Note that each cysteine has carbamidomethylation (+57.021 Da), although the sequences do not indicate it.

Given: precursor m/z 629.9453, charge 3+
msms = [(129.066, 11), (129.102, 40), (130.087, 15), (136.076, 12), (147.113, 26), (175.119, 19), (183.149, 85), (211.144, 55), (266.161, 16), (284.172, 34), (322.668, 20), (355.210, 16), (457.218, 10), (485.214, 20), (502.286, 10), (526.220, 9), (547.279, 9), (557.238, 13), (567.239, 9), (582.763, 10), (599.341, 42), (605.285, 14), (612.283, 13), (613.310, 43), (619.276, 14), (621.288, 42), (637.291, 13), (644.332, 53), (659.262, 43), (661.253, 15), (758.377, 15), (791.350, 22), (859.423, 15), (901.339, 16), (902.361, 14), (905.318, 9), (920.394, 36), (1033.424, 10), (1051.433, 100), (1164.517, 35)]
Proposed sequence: AGSCTHSAEQTNPWWR
Estimated confidence: 0.90
Other contenders: none close
PTMs: only the fixed ones
Molecular formula: C80H114N26O26S
Monoisotopic mass: 1886.8118 Da
Mass error: +1.2 ppm
Share of listed intensity explained: 14%
Backbone bonds with an ion: 6 of 15
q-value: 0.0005
Source protein: Fucose binding lectin (B5AXH0)
Residues: 57-72
Taxon: Dicentrarchus labrax
Measured neutral mass: 1886.814 Da
Specificity: one end was not made by the enzyme
Order taken from the database: A1-G2, S3-Q10
Peak identities:
* 175.119 = y(1)
* 547.279 = y(3)
* 644.332 = y(4)
* 322.668 = y(4)++
* 758.377 = y(5)
* 859.423 = y(6)
* 129.066 = b(2)

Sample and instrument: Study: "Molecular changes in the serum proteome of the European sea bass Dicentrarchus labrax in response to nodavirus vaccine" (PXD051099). Sample species: Dicentrarchus labrax. Sample details: material: blood serum. Enzyme used for proteolysis: trypsin. Instrument = Orbitrap Exploris 480.